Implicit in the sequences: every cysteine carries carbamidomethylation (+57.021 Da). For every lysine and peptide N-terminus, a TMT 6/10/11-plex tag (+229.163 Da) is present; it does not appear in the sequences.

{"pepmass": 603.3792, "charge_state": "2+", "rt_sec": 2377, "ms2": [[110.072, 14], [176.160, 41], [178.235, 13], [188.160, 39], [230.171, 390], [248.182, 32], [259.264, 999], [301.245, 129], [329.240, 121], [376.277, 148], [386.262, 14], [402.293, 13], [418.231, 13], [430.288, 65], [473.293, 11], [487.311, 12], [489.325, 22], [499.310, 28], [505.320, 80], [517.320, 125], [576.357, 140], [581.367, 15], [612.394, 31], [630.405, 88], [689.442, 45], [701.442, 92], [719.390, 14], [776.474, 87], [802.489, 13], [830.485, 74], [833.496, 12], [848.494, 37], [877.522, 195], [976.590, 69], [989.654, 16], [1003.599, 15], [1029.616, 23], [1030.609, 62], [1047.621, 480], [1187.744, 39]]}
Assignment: VTSIAEK
Confidence: very strong
Lower-ranked matches: n/a
PTMs: only the fixed ones
Theoretical neutral mass: 1204.7433 Da
Explained intensity: 49%
Identified fragments:
  230.171 cleaved tag
  301.245 a1
  329.240 b1
  376.277 y1
  402.293 a2
  430.288 b2
  487.311 y2-H2O
  489.325 a3
  499.310 b3-H2O
  505.320 y2
  517.320 b3
  576.357 y3
  612.394 b4-H2O
  630.405 b4
  689.442 y4
  701.442 b5
  776.474 y5
  802.489 a6
  830.485 b6
  877.522 y6

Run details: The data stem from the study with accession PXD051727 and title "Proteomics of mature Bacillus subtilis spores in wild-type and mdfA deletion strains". Sample species: Bacillus subtilis PY79. Conditions of this sample: strain: PY79; material: mature spores; extract: high pH reversed-phase peptide fraction; fraction: 4. Peptides were produced with trypsin as the protease. Which instrument? Orbitrap Fusion.